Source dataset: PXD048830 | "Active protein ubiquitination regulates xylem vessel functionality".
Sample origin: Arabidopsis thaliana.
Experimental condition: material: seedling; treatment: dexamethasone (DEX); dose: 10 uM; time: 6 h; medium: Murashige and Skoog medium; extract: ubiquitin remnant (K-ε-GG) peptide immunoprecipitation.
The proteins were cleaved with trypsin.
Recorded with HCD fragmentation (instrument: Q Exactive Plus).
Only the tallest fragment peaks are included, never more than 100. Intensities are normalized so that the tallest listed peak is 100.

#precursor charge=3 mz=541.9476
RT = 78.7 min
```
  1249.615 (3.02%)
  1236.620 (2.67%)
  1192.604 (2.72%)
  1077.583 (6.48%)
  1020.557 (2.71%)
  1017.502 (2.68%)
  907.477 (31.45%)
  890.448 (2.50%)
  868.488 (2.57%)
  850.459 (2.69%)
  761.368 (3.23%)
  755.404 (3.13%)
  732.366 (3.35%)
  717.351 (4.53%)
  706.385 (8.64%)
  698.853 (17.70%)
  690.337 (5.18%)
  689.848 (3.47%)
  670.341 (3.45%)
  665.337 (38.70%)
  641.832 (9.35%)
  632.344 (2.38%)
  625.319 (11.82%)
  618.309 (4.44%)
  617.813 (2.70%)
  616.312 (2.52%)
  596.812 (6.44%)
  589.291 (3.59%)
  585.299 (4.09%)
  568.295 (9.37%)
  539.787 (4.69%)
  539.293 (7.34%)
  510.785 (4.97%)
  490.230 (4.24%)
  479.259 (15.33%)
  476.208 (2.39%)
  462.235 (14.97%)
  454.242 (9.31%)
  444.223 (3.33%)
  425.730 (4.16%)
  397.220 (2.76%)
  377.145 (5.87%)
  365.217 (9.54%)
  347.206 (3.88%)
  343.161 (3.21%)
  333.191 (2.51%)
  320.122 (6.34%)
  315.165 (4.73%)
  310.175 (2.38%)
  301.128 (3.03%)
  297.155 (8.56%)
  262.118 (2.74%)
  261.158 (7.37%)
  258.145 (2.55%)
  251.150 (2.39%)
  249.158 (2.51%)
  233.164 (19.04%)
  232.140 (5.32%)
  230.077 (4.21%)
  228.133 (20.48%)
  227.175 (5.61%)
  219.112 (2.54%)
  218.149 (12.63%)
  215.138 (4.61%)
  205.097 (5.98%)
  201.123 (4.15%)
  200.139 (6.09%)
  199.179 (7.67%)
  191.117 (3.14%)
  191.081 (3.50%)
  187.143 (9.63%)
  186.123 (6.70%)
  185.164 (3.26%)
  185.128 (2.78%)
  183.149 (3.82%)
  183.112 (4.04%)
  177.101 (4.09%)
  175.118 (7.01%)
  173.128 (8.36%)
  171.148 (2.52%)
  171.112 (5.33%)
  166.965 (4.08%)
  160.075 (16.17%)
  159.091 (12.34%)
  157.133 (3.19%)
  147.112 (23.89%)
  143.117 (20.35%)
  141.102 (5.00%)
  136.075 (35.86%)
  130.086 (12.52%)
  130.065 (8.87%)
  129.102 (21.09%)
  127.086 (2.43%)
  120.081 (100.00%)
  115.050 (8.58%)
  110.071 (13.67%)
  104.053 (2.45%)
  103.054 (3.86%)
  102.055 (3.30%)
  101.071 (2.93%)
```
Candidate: GGLFGDGIK(+114.04)WNFAK 0.99
Calculated mass: 1622.8205 Da
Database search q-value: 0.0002
Measured neutral mass: 1622.821 Da
Peak assignments: 120.081 (imm. F), 665.337 (y5), 907.477 (y6), 147.112 (y1), 129.102 (y1-H2O), 228.133 (b3), 143.117 (int. GL-CO), 233.164 (int. LF-CO), 698.853 (y11 2+), 479.259 (y4), 462.235 (y4-NH3), 218.149 (y2), 130.086 (y1-NH3), 159.091 (imm. W), 625.319 (y10 2+), 365.217 (y3), 454.242 (y6 2+), 115.050 (b2), 261.158 (int. LF), 539.293 (y8 2+), 1077.583 (y8), 596.812 (y9 2+), 320.122 (int. FGD), 200.139 (a3), 205.097 (int. FG), 377.145 (int. FGDG), 171.112 (int. GL), 690.337 (y11-NH3 2+), 510.785 (y7 2+), 717.351 (b8), 230.077 (int. GDG), 201.123 (y2-NH3), 177.101 (int. FG-CO), 183.112 (y3 2+), 347.206 (y3-H2O), 689.848 (y11-H2O 2+), 343.161 (int. GDGI), 191.117 (int. FA-CO), 301.128 (int. WN), 1249.615 (y10), 262.118 (int. NF), 1192.604 (y9), 1020.557 (y7), 219.112 (int. FA), 616.312 (y10-H2O 2+), 890.448 (y6-NH3)